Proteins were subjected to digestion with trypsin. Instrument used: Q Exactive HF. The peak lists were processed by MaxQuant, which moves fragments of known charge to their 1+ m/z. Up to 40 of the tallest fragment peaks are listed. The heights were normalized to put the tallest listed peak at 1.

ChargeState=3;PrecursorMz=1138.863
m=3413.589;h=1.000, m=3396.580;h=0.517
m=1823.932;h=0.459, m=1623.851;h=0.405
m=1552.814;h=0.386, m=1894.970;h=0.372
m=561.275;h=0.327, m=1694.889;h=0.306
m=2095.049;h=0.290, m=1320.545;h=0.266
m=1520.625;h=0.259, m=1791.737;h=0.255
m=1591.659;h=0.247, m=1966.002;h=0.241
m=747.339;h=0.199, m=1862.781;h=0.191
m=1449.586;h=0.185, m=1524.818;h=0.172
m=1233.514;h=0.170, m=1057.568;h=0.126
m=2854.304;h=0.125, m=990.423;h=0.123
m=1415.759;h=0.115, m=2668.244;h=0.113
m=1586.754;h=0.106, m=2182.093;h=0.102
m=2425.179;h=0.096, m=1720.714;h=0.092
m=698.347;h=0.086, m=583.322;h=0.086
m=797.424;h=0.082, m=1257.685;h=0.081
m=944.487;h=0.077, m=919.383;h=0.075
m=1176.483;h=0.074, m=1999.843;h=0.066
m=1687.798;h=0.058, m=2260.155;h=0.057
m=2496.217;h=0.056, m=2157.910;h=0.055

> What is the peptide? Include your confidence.
RPTLDDVFISLTGHAAEAAESGGEAGDADGGAGSGR
Confidence in the match: 99%

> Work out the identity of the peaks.
561.28 -> y7 | 583.32 -> b5 | 698.35 -> b6 | 747.34 -> y9 | 797.42 -> b7 | 919.38 -> y11 | 944.49 -> b8 | 990.42 -> y12 | 1057.57 -> b9 | 1176.48 -> y14 | 1233.51 -> y15 | 1257.69 -> b11 | 1320.55 -> y16 | 1415.76 -> b13 | 1449.59 -> y17 | 1520.63 -> y18 | 1524.82 -> a14 | 1552.81 -> b14 | 1591.66 -> y19 | 1623.85 -> b15 | 1694.89 -> b16 | 1720.71 -> y20 | 1791.74 -> y21 | 1823.93 -> b17 | 1862.78 -> y22 | 1894.97 -> b18 | 1966.00 -> b19 | 1999.84 -> y23 | 2095.05 -> b20 | 2157.91 -> y25 | 2182.09 -> b21 | 2425.18 -> b24 | 2496.22 -> b25 | 2668.24 -> b27 | 2854.30 -> b29

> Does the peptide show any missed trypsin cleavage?
It has none.

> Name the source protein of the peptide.
Daunorubicin/doxorubicin resistance ATP-binding protein DrrA (drrA5, A0ABY3YZU4), residues 297 to 332.

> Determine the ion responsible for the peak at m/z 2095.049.
Ion: b20. m/z: 2095.049. Corresponds to the first 20 residues (RPTLDDVFISLTGHAAEAAE), charge 1+.

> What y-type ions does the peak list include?
y7, y9, y11, y12, y14, y15, y16, y17, y18, y19, y20, y21, y22, y23 and y25.